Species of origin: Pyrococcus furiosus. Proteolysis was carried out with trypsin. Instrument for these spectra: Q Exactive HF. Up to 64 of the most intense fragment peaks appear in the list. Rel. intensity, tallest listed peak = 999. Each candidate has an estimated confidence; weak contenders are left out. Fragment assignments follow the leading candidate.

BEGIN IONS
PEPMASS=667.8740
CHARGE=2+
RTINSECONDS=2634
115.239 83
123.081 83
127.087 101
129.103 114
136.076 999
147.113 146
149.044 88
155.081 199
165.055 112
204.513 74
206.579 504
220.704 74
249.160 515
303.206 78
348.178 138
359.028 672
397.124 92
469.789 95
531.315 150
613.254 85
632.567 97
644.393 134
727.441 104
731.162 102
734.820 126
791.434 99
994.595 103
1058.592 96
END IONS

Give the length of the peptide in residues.
Its length is 12 residues.

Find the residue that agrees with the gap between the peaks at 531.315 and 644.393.
A difference of 113.078 is observed; it matches leucine or isoleucine (L/I), residue mass 113.084.

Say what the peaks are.
  127.087 int. GP-28
  129.103 y1-18
  136.076 imm Y
  147.113 y1
  155.081 int. GP
  249.160 a2
  303.206 y3
  531.315 y5
  644.393 y6
  727.441 y7-64
  791.434 y7
  994.595 y10-64
  1058.592 y10

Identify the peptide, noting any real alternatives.
- IYGPLM[Oxidation]IVEGVK 99%

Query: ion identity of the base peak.
For m/z 136.076, the assignment is imm Y: the immonium ion of tyrosine.

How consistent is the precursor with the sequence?
m/z (calc) = 667.8731; error = +1.4 ppm.

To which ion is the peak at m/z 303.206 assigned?
The peak at m/z 303.206 belongs to y3, i.e. the last 3 residues (GVK), charge 1+.